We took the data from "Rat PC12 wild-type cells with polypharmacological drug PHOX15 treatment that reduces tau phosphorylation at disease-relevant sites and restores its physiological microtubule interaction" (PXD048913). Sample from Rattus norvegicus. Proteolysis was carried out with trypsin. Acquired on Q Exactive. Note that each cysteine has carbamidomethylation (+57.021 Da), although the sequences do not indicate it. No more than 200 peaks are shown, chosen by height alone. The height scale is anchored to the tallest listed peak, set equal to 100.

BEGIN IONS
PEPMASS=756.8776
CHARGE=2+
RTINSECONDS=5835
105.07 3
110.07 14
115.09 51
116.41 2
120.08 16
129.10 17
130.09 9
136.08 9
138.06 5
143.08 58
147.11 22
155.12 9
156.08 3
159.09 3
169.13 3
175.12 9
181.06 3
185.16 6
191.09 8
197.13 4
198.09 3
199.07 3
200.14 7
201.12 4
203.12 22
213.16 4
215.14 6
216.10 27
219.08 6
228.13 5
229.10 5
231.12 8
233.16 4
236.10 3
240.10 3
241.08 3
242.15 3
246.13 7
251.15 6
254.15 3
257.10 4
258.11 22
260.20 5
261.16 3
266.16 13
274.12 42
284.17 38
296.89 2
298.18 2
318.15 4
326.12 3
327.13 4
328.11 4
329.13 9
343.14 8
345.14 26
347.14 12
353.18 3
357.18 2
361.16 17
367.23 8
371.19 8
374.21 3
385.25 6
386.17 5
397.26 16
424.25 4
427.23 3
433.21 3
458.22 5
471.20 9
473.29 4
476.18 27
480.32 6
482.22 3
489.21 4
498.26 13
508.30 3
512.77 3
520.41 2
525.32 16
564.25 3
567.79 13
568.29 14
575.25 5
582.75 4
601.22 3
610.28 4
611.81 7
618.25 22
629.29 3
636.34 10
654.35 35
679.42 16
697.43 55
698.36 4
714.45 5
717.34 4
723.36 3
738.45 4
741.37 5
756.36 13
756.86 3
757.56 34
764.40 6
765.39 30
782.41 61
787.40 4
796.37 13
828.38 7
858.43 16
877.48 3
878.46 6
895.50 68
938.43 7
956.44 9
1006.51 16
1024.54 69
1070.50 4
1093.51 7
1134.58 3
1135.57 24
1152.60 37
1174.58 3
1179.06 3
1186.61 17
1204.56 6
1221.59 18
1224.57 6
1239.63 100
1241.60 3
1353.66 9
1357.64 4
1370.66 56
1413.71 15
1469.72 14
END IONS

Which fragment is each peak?
110.07 imm(H), 115.09 a1, 129.10 y1-H2O, 130.09 y1-NH3, 143.08 b1, 147.11 y1, 191.09 internal MS-CO, 198.09 internal SQ-H2O, 216.10 internal SQ, 219.08 internal MS, 240.10 internal QE-H2O, 242.15 internal IQ, 246.13 a2, 251.15 internal LH, 258.11 internal QE, 266.16 y2-H2O, 274.12 b2, 284.17 y2, 327.13 internal SQE-H2O, 329.13 internal MSQ-H2O, 343.14 b3-H2O, 345.14 internal SQE, 347.14 internal MSQ, 353.18 internal QEI-H2O, 361.16 b3, 371.19 internal QEI, 386.17 internal QEQ, 397.26 y3, 458.22 internal SQEI, 471.20 b4-H2O, 476.18 internal MSQE, 489.21 b4, 512.77 y8++, 525.32 y4, 567.79 y9-H2O++, 568.29 y9-NH3++, 601.22 b5-NH3, 611.81 y10-NH3++, 618.25 b5, 654.35 y5, 764.40 y6-H2O, 765.39 y6-NH3, 782.41 y6, 895.50 y7, 1024.54 y8, 1134.58 y9-H2O, 1135.57 y9-NH3, 1152.60 y9, 1239.63 y10, 1353.66 y11-NH3, 1370.66 y11

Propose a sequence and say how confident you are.
[Carbamyl]-VMSQEIQEQLHK
Match confidence: 90%

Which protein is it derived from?
Cytoplasmic dynein 1 heavy chain 1 (Dync1h1, P38650), residues 3253 to 3264 (shared; other genes: 1).

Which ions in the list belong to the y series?
y1, y2, y3, y4, y5, y6, y7, y8, y9, y10 and y11.

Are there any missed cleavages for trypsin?
None present.

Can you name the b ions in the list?
b1, b2, b3, b4 and b5.